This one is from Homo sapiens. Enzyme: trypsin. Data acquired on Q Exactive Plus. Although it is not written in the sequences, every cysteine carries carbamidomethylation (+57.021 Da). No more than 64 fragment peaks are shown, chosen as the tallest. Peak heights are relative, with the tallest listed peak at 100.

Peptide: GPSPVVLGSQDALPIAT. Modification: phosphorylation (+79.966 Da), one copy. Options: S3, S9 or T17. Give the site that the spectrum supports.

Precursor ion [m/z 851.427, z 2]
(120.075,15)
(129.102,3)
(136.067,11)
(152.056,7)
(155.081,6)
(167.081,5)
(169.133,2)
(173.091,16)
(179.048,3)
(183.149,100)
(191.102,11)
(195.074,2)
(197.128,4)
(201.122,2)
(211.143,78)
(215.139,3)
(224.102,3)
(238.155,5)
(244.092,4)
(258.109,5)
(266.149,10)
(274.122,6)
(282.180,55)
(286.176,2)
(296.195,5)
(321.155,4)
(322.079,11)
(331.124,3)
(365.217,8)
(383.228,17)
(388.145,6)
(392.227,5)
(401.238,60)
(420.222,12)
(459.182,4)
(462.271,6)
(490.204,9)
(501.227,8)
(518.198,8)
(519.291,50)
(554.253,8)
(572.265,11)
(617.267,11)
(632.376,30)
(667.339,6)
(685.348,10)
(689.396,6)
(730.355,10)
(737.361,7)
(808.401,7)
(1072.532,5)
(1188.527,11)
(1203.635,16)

The site is S3: GPS[Phospho]PVVLGSQDALPIAT. S3 accounts for b3 at 322.079, b6 at 617.267 and b7 at 730.355, which S9 cannot do. Agreement with b3 at 322.079, y4 at 401.238 and b6 at 617.267 is found for S3 but not for T17.

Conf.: 99%
Assigned peaks:
ion	m/z
y2	191.102
y4	401.238
b2	155.081
b3	322.079
b5	518.198
b6	617.267
b7	730.355
b12	1188.527
y2-H2O	173.091
y3-H2O	286.176
y4-H2O	383.228
b3-H3PO4	224.102
b4-H3PO4	321.155
b5-H3PO4	420.222
b6-H3PO4	519.291
b7-H3PO4	632.376
b8-H3PO4	689.396
b13-H3PO4	1203.635
a5	490.204
int ALP	282.180
int PVV	296.195
int SQD	331.124
int GSQD	388.145